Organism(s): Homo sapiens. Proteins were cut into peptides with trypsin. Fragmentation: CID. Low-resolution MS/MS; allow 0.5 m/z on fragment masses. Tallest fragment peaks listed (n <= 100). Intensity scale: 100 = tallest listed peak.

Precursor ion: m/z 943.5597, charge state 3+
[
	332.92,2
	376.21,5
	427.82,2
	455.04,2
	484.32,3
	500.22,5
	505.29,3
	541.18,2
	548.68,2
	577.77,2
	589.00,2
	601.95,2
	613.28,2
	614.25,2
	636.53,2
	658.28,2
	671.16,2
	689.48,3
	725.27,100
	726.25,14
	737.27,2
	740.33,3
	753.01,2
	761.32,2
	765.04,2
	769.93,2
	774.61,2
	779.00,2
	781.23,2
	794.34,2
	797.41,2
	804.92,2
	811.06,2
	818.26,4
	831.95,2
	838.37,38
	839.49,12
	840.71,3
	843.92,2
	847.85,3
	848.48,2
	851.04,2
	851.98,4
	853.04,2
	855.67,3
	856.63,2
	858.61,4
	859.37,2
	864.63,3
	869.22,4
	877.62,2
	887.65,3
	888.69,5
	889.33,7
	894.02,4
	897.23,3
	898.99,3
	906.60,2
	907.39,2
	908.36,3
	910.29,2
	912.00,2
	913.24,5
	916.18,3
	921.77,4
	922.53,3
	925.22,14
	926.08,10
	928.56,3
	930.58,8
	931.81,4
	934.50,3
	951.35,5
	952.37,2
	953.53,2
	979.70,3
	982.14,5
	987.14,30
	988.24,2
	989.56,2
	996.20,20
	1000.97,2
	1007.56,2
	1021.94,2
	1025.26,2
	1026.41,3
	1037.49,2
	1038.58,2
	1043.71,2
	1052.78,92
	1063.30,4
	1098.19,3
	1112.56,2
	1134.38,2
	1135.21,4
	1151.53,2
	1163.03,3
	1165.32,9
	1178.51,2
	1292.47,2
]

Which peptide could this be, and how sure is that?
(+229.16)-LHFIPALIGPFLEVTLIPQPDLR
Match confidence: 99%

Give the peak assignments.
- y4, 500.22
- y6, 725.27
- y6 iso1, 726.25
- b4, 740.33
- y7, 838.37
- b6, 908.36
- y8, 951.35
- y8 iso1, 952.37
- b16-H2O(2+), 987.14
- b16(2+), 996.20
- b17(2+) or y9, 1052.78
- b19(2+), 1165.32

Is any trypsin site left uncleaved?
Zero.

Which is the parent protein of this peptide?
Dedicator of cytokinesis protein 4 (DOCK4, Q8N1I0), residues 1060 to 1082.

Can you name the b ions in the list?
b4, b6, b16 and b19.

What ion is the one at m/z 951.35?
m/z 951.35 = y8; the last 8 residues (LIPQPDLR), charge 1+.